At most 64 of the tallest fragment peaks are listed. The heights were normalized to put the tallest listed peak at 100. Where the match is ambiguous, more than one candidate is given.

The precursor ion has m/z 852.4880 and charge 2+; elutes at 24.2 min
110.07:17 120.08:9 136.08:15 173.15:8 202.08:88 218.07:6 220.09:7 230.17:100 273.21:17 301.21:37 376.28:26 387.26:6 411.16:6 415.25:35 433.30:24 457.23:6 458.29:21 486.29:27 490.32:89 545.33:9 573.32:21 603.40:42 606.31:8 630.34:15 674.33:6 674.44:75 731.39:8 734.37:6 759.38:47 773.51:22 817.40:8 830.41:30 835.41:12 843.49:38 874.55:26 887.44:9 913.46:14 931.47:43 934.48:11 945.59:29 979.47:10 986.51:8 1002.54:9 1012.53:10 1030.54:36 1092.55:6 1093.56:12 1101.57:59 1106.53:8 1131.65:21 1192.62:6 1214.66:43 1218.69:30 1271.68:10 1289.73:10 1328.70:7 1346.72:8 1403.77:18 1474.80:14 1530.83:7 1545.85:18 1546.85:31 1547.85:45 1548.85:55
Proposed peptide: [TMT6plex]-ANASGEATVAIGGK[TMT6plex], 0.99
Modified residues: a TMT 6/10/11-plex tag on the N-terminus and a TMT 6/10/11-plex tag on K14
Theoretical neutral mass: 1702.9619 Da
Mass error: -0.3 ppm
Matched intensity: 68%
Backbone bonds with an ion: 13 of 13
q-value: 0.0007
From protein: L-glutamate gamma-semialdehyde dehydrogenase (pruA, A0A1Z3W2Z1)
Protein positions: 385-398
Neutral mass: 1702.961 Da
Order not shown by the fragments: none
Fragment ions: 230.17 = intact tag | 273.21 = a(1) | 301.21 = b(1) | 376.28 = y(1) | 387.26 = a(2) | 415.25 = b(2) | 433.30 = y(2) | 458.29 = a(3) | 486.29 = b(3) | 490.32 = y(3) | 545.33 = a(4) | 573.32 = b(4) | 603.40 = y(4) | 630.34 = b(5) | 674.44 = y(5) | 731.39 = a(6) | 759.38 = b(6) | 773.51 = y(6) | 843.49 = precursor-H2O²⁺ | 874.55 = y(7) | 913.46 = b(8)-H2O | 931.47 = b(8) | 945.59 = y(8) | 1002.54 = a(9) | 1012.53 = b(9)-H2O | 1030.54 = b(9) | 1101.57 = b(10) | 1131.65 = y(10) | 1214.66 = b(11) | 1218.69 = y(11) | 1271.68 = b(12) | 1289.73 = y(12) | 1328.70 = b(13) | 1403.77 = y(13)

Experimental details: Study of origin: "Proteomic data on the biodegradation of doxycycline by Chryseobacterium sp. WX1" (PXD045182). Biological source: Chryseobacterium sp. P567. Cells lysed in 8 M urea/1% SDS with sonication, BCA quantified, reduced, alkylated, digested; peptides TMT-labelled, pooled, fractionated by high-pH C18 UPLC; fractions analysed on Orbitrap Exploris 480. Conditions of this sample: strain: WX1; material: cells; time: 24 h; medium: doxycycline degradation medium. Protein digestion was performed with trypsin. These are HCD spectra acquired on Orbitrap Exploris 480.